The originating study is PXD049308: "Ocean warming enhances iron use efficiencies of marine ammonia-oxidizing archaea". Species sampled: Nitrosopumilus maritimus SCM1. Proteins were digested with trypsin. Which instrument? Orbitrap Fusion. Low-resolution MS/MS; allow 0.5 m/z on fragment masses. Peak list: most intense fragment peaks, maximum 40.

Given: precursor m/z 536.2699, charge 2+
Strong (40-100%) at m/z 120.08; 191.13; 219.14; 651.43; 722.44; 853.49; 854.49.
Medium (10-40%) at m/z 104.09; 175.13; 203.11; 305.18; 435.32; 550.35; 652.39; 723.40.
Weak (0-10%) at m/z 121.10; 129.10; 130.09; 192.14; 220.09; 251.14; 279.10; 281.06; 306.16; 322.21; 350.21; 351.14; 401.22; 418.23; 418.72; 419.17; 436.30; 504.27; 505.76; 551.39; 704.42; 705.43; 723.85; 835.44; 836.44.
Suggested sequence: AFMATDIFR
Certainty: 99%
Runners-up: none close
PTMs: none
Precursor mass error: +3.1 ppm
Share of listed intensity explained: 89%
Bonds covered: 6 of 8
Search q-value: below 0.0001
Species: Nitrosopumilus maritimus
Measured neutral mass: 1070.525 Da
Residues the ladder does not order: A1-F2, I7-F8
Assignments: 104.09 is immonium M, 120.08 is immonium F, 175.13 is y1, 191.13 is a2, 219.14 is b2, 305.18 is y2-17, 350.21 is b3, 351.14 is b3+i, 435.32 is y3, 436.30 is y3+i, 504.27 is b5-18, 550.35 is y4, 551.39 is y4+i, 651.43 is y5, 652.39 is y5+i, 704.42 is y6-18, 722.44 is y6, 723.40 is y6+i, 835.44 is y7-18, 853.49 is y7, 854.49 is y7+i